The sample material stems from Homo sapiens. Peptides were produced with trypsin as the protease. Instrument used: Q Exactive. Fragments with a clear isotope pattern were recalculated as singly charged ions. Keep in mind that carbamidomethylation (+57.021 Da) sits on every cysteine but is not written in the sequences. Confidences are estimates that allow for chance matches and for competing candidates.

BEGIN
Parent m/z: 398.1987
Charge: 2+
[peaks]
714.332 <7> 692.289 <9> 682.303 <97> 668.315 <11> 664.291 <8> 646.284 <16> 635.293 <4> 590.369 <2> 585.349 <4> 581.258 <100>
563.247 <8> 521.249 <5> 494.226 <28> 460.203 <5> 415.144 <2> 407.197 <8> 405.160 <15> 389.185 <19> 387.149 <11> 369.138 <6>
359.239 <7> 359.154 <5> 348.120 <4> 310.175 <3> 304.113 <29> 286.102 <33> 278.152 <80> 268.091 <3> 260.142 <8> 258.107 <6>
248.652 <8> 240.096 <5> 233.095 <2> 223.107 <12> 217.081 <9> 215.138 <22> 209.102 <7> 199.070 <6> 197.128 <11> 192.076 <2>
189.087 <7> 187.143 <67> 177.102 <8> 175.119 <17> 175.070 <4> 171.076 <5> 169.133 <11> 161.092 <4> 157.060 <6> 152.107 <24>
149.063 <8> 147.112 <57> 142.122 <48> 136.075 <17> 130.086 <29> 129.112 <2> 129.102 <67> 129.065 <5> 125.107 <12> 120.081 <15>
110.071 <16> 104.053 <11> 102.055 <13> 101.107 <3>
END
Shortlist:
#1 LTSSEMK - firm, 99%
Mass error: -2.0 ppm | Backbone bonds with an ion: 6 of 6 | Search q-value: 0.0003 | From protein: Coagulation factor V (F5, P12259) | Neutral mass: 794.383 Da | Order not shown by the fragments: none
Assigned peaks:
y1 147.11
y2 278.15
y3 407.20
y4 494.23
y5 581.26
y6 682.30
b2 215.14
y1-H2O 129.10
y1-NH3 130.09
y2-H2O 260.14
y3-H2O 389.19
y5-H2O 563.25
y6-H2O 664.29
b2-H2O 197.13
a2 187.14
int. SS-H2O 157.06
int. TS-CO 161.09
int. TS-H2O 171.08
int. SS 175.07
int. TS 189.09
int. SE-H2O 199.07
int. SE 217.08
int. SSE-H2O 286.10
int. SSE 304.11
int. SEM 348.12
int. TSSE 405.16
imm(K) 101.11
imm(E) 102.06
imm(M) 104.05